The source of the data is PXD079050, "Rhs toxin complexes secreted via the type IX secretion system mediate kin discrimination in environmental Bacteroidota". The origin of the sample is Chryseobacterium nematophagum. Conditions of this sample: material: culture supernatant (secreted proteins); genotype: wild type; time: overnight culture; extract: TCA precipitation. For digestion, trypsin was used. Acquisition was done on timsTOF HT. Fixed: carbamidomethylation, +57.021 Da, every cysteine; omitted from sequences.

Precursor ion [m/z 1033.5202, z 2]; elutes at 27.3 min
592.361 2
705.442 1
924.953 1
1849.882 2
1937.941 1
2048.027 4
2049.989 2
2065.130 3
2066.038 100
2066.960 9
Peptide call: VKINHIEFEGNEHVSDAK, 0.60; alternatively anything else, 0.40
Neutral mass: 2065.026 Da
Interpreted peaks: 592.361 -> b5+ | 705.442 -> b6+ | 924.953 -> b16++ | 2066.038 -> prec+